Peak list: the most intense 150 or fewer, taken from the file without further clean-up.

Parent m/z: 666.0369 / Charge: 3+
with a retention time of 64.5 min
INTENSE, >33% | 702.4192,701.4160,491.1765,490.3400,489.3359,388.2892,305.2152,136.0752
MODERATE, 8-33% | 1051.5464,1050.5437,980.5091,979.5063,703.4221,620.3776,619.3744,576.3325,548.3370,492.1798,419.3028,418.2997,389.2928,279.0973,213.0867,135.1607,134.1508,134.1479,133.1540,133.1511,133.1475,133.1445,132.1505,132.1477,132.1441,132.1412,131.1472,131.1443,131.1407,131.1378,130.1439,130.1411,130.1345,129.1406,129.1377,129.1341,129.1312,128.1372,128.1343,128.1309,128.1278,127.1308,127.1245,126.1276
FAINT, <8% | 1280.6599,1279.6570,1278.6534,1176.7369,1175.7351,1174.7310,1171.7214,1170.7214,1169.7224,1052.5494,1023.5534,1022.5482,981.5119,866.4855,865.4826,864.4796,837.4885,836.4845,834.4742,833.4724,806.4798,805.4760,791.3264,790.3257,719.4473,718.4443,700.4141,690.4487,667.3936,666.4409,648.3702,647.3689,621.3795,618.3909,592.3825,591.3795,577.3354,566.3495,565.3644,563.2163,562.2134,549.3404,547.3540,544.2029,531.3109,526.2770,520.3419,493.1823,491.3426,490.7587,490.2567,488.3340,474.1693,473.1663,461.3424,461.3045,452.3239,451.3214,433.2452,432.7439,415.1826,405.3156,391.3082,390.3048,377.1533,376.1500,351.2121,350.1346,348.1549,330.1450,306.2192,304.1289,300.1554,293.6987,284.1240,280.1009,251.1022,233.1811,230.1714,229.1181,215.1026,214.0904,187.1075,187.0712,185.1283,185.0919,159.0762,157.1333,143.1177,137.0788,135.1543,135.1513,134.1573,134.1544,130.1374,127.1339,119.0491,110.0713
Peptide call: [TMTpro]-LAPDYDALDVAN[Ammonia-loss]K[TMTpro] - 0.70
Precursor neutral mass: 1995.089 Da
Fragment ions: 126.1276 (tag reporter) | 127.1245 (tag reporter) | 127.1308 (tag reporter) | 127.1339 (tag reporter) | 128.1278 (tag reporter) | 128.1309 (tag reporter) | 128.1343 (tag reporter) | 128.1372 (tag reporter) | 129.1312 (tag reporter) | 129.1341 (tag reporter) | 129.1377 (tag reporter) | 129.1406 (tag reporter) | 130.1345 (tag reporter) | 130.1374 (tag reporter) | 130.1411 (tag reporter) | 130.1439 (tag reporter) | 131.1378 (tag reporter) | 131.1407 (tag reporter) | 131.1443 (tag reporter) | 131.1472 (tag reporter) | 132.1412 (tag reporter) | 132.1441 (tag reporter) | 132.1477 (tag reporter) | 132.1505 (tag reporter) | 133.1445 (tag reporter) | 133.1475 (tag reporter) | 133.1511 (tag reporter) | 133.1540 (tag reporter) | 134.1479 (tag reporter) | 134.1508 (tag reporter) | 134.1544 (tag reporter) | 134.1573 (tag reporter) | 135.1513 (tag reporter) | 135.1543 (tag reporter) | 135.1607 (tag reporter) | 136.0752 (imm. Y) | 137.0788 (imm. Y M+1) | 157.1333 (int(AL-CO)) | 159.0762 (int(DA-CO)) | 185.0919 (int(PD-CO)) | 185.1283 (int(AL)) | 187.0712 (int(DA)) | 187.1075 (int(DV-CO)) | 213.0867 (int(PD)) | 214.0904 (int(PD) M+1) | 215.1026 (int(DV)) | 229.1181 (int(LD)) | 251.1022 (int(DY-CO)) | 279.0973 (int(DY)) | 280.1009 (int(DY) M+1) | 284.1240 (int(APD)) | 300.1554 (int(DAL)) | 305.2152 (whole tag) | 306.2192 (whole tag M+1) | 350.1346 (int(YDA)) | 351.2121 (y4-NH3 2+) | 376.1500 (int(PDY)) | 377.1533 (int(PDY) M+1) | 390.3048 (a1) | 391.3082 (a1 M+1) | 415.1826 (int(DALD)) | 418.2997 (b1) | 419.3028 (b1 M+1) | 451.3214 (y1) | 452.3239 (y1 M+1) | 461.3424 (a2) | 489.3359 (b2) | 490.3400 (b2 M+1) | 491.1765 (int(PDYD)) | 491.3426 (b2 M+2) | 492.1798 (int(PDYD) M+1) | 493.1823 (int(PDYD) M+2) | 531.3109 (y2-NH3) | 548.3370 (y2) | 549.3404 (y2 M+1) | 562.2134 (int(PDYDA)) | 563.2163 (int(PDYDA) M+1) | 619.3744 (y3) | 620.3776 (y3 M+1) | 621.3795 (y3 M+2) | 701.4160 (b4) | 702.4192 (b4 M+1) | 703.4221 (b4 M+2) | 718.4443 (y4) | 719.4473 (y4 M+1) | 833.4724 (y5) | 834.4742 (y5 M+1) | 836.4845 (a5) | 837.4885 (a5 M+1) | 864.4796 (b5) | 865.4826 (b5 M+1) | 866.4855 (b5 M+2) | 979.5063 (b6) | 980.5091 (b6 M+1) | 981.5119 (b6 M+2) | 1022.5482 (a7) | 1023.5534 (a7 M+1) | 1050.5437 (b7) | 1051.5464 (b7 M+1) | 1052.5494 (b7 M+2) | 1278.6534 (b9)

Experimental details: The sample is from Homo sapiens. Experimental condition: material: cells. The enzyme used for digestion was trypsin. Fragmented using HCD.